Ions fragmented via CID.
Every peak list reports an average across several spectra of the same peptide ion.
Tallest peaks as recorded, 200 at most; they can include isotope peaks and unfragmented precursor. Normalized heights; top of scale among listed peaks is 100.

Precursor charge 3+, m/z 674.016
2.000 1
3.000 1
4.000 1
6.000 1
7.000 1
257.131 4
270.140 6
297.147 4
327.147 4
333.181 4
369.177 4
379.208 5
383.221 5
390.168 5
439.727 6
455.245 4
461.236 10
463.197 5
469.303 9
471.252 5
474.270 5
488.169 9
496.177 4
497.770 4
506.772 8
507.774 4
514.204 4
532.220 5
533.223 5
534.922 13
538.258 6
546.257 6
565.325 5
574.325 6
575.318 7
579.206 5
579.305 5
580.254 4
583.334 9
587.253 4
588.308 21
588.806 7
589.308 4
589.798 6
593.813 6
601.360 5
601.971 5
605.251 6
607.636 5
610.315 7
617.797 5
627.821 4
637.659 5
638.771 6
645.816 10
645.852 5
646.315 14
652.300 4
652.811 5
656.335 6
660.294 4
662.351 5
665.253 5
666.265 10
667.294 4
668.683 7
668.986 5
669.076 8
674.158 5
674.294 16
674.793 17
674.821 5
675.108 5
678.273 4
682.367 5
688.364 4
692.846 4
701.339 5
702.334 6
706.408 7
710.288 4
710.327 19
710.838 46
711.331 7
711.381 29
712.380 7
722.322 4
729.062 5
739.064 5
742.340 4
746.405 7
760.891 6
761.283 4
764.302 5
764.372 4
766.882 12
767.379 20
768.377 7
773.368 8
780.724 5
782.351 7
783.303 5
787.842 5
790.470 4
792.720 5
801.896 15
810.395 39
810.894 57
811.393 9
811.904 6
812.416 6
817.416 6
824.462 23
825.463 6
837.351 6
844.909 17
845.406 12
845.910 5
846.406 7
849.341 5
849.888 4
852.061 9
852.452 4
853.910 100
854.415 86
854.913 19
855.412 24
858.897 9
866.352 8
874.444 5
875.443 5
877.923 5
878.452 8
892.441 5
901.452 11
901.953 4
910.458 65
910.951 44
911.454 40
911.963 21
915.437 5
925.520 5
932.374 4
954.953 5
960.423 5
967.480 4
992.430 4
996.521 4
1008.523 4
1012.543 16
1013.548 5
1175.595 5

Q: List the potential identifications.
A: SLLSSLEDYSTLHLQTGR 99%

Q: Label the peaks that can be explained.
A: 333.181 [y3], 379.208 [HLQ internal], 383.221 [b4-H2O], 461.236 [y4], 497.770 [y9-H2O++], 506.772 [y9++], 574.325 [y5], 579.305 [y10-H2O++], 583.334 [b6-H2O], 588.308 [y10++], 588.806 [y10++ 13C], 589.308 [y10++ 13C2], 601.360 [b6], 645.816 [y11++], 646.315 [y11++ 13C], 701.339 [y12-H2O++], 710.327 [y12++], 711.381 [y6], 712.380 [y6 13C], 766.882 [y13++], 767.379 [y13++ 13C], 801.896 [y14-NH3++], 810.395 [y14++], 810.894 [y14++ 13C], 811.393 [y14++ 13C2], 811.904 [y14++ 13C3], 824.462 [y7], 825.463 [y7 13C], 844.909 [y15-H2O++], 845.406 [y15-H2O++ 13C], 845.910 [y15-H2O++ 13C2], 846.406 [y15-H2O++ 13C3], 853.910 [y15++], 854.415 [y15++ 13C], 854.913 [y15++ 13C2], 855.412 [y15++ 13C3], 901.452 [y16-H2O++], 901.953 [y16-H2O++ 13C], 910.458 [y16++], 910.951 [y16++ 13C], 911.454 [y16++ 13C2], 911.963 [y16++ 13C3], 925.520 [y8], 1012.543 [y9], 1013.548 [y9 13C], 1175.595 [y10]

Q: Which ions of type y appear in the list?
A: y3, y4, y5, y6, y7, y8, y9, y10, y11, y12, y13, y14, y15 and y16.

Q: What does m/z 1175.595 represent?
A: Ion: y10. m/z: 1175.595. Corresponds to the last 10 residues (YSTLHLQTGR), charge 1+.